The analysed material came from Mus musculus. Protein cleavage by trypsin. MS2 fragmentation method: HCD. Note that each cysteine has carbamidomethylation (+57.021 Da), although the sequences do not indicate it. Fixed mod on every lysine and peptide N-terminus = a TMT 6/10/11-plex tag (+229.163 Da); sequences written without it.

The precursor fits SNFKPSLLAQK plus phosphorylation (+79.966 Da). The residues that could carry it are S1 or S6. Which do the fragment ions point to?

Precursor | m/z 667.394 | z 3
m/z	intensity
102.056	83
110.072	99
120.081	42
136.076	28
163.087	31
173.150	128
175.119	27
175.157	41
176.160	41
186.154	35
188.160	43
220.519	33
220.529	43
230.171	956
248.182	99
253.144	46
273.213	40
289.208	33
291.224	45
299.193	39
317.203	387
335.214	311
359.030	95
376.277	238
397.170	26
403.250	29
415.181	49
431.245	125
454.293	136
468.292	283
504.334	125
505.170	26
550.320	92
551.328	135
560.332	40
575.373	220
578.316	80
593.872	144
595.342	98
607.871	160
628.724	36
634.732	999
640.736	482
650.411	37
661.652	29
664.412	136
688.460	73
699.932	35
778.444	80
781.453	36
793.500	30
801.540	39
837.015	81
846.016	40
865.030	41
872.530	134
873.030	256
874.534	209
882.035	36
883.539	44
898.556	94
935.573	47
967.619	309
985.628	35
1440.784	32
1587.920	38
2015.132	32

Evidence: b1 at 317.203, b2 at 431.245 and b4 2+ at 468.292. Fits S6. Does not fit S1. The modified residue is S6: SNFKPS(+79.97)LLAQK.

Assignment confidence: 0.99
Peak identities:
376.277 y1
504.334 y2
575.373 y3
688.460 y4
801.540 y5
317.203 b1
431.245 b2
578.316 b3
935.573 b4
468.292 b4 2+
967.619 y7-H3PO4
793.500 y10-H3PO4 2+
551.328 b6-H3PO4 2+
607.871 b7-H3PO4 2+
664.412 b8-H3PO4 2+
699.932 b9-H3PO4 2+
289.208 a1
403.250 a2
550.320 a3
634.732 precursor-H3PO4 3+
120.081 immonium F
230.171 whole tag